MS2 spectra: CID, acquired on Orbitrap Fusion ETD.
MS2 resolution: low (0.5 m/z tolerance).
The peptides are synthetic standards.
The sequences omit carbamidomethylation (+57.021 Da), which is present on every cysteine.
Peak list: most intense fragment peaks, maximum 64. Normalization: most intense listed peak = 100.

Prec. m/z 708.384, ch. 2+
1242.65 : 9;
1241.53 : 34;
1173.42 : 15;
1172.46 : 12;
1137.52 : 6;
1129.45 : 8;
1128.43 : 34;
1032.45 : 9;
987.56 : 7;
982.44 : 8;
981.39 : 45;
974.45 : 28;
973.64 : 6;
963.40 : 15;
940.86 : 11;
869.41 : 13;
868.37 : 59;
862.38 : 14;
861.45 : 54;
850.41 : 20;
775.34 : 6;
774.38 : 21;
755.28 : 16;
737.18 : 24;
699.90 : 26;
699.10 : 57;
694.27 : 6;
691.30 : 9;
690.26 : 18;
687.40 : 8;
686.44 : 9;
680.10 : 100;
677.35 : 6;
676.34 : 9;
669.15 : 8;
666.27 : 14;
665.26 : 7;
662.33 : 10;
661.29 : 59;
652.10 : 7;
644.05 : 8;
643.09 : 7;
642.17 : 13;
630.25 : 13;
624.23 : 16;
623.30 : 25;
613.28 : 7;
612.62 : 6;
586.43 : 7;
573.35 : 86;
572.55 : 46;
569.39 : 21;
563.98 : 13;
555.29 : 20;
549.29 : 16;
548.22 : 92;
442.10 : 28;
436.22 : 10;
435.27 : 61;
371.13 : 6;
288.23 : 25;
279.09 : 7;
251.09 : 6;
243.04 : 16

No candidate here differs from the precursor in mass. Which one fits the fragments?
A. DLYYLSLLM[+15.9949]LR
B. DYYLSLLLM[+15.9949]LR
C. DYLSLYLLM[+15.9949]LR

The peptide is DYYLSLLLM[+15.9949]LR (B). Looking at matched b and y ions, we get 11 for A, 18 for B and 12 for C.

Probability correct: 0.99
Identified fragments: {"288.23": "y_2+ +LR", "435.27": "y_3+ +M[+15.9949]", "548.22": "y_4+ +L", "661.29": "y_5+ +L", "774.38": "y_6+ +L", "861.45": "y_7+ +S", "974.45": "y_8+ +L", "1137.52": "y_9+ +Y", "569.39": "y_9++", "279.09": "b_2+ +DY", "442.10": "b_3+ +Y", "555.29": "b_4+ +L", "642.17": "b_5+ +S", "755.28": "b_6+ +L", "868.37": "b_7+ +L", "981.39": "b_8+ +L", "1128.43": "b_9+ +M[+15.9949]", "1241.53": "b_10+ +L", "737.18": "b_6-H2O+", "850.41": "b_7-H2O+", "963.40": "b_8-H2O+", "251.09": "a_2+", "699.10": "parent-H2O++", "436.22": "y_3+ isotope", "549.29": "y_4+ isotope", "643.09": "b_5+ isotope", "662.33": "y_5+ isotope", "775.34": "y_6+ isotope", "862.38": "y_7+ isotope", "869.41": "b_7+ isotope", "982.44": "b_8+ isotope", "1129.45": "b_9+ isotope", "1242.65": "b_10+ isotope"}